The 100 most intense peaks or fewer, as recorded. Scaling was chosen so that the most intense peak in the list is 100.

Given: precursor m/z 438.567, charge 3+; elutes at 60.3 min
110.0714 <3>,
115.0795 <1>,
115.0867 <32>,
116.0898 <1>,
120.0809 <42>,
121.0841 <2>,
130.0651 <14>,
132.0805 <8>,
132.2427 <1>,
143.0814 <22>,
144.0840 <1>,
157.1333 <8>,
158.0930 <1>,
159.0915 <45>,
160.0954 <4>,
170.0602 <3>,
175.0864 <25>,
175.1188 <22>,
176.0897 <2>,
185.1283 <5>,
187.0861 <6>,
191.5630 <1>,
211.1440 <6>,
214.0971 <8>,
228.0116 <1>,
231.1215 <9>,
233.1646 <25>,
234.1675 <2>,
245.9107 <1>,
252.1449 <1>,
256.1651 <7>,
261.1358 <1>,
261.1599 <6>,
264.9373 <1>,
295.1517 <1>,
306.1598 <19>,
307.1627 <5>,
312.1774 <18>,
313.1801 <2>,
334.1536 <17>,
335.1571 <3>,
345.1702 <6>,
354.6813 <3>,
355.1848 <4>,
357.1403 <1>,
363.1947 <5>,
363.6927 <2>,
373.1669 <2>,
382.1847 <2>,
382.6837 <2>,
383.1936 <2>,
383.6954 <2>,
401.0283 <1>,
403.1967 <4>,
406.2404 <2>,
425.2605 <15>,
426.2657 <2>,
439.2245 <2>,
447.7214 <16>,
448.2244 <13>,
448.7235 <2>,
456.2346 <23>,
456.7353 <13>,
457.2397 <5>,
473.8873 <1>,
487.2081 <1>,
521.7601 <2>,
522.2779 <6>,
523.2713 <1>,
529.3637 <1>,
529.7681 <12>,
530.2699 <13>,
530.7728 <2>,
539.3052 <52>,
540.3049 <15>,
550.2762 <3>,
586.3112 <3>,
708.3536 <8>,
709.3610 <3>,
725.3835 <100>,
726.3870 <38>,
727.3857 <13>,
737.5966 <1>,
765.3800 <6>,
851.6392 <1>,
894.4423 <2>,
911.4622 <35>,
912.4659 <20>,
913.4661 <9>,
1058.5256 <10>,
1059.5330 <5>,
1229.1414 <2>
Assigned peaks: y1 +R at 175.1188 | y2 +H at 312.1774 | y3 +L at 425.2605 | y4 +N at 539.3052 | y5 +W at 725.3835 | y5 2+ at 363.1947 | y6 +W at 911.4622 | y6 2+ at 456.2346 | y7 +F at 1058.5256 | y7 2+ at 529.7681 | y8 2+ +L at 586.3112 | b2 +AA at 143.0814 | b3 +L at 256.1651 | y1-NH3 at 158.0930 | y2-NH3 at 295.1517 | y4-NH3 at 522.2779 | y5-NH3 at 708.3536 | y5-NH3 2+ at 354.6813 | y6-NH3 at 894.4423 | y6-NH3 2+ at 447.7214 | a2 at 115.0867 | int AL-CO at 157.1333 | int AL at 185.1283 | int LF-CO at 233.1646 | int LF at 261.1599 | int FW-CO at 306.1598 | int FW at 334.1536 | int WW-CO at 345.1702 | int WW at 373.1669 | int WWN at 487.2081 | imm. H at 110.0714 | imm. F at 120.0809 | imm. W at 159.0915 | a2 isotope at 116.0898 | imm. F isotope at 121.0841 | b2 isotope at 144.0840 | imm. W isotope at 160.0954 | int LF-CO isotope at 234.1675 | int FW-CO isotope at 307.1627 | y2 isotope at 313.1801 | int FW isotope at 335.1571 | y5 2+ isotope at 363.6927 | y3 isotope at 426.2657 | y6-NH3 2+ isotope at 448.2244 | y6-NH3 2+ 2nd isotope at 448.7235 | y6 2+ isotope at 456.7353 | y6 2+ 2nd isotope at 457.2397 | y7 2+ isotope at 530.2699 | y7 2+ 2nd isotope at 530.7728 | y4 isotope at 540.3049 | y5-NH3 isotope at 709.3610 | y5 isotope at 726.3870 | y5 2nd isotope at 727.3857 | y6 isotope at 912.4659 | y6 2nd isotope at 913.4661 | y7 isotope at 1059.5330
Candidate: AALFWWNLHR (99%)
Formula: C65H88N18O12 | Backbone bonds with an ion: 8 of 9 | Protein: Prolyl 4-hydroxylase subunit alpha-3 (P4HA3, Q7Z4N8) | Organism: Homo sapiens | Observed mass: 1312.679 Da | Order not fixed by the main ion series: none

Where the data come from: The sample was sourced from Homo sapiens. Dissociation method: HCD.